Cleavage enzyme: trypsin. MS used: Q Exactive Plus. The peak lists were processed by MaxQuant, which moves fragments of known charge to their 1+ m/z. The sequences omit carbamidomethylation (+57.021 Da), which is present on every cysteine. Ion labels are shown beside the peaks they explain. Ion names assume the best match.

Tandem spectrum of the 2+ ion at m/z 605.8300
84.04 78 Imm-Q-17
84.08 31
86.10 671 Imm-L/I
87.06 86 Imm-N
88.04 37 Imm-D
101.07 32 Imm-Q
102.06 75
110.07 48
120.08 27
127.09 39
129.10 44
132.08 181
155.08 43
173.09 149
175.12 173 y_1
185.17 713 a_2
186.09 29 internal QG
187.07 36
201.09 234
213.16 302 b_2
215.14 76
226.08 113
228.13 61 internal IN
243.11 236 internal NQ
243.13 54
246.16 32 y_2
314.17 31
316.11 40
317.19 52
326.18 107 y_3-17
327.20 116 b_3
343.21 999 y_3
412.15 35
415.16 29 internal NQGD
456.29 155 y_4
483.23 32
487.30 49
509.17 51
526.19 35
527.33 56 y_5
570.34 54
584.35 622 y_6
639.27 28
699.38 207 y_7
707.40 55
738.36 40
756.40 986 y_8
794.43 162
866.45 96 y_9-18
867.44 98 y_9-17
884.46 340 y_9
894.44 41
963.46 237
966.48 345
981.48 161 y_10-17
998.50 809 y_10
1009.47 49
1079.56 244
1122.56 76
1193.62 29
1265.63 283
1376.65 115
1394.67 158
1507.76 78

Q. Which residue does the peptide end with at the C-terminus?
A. Arginine, written R.

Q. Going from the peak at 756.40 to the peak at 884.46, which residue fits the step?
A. The separation is 128.06, consistent with glutamine (Q) at residue mass 128.06.

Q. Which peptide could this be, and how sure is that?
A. VINQGDGAIPAR (99%)

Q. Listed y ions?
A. y1, y2, y3, y4, y5, y6, y7, y8, y9 and y10.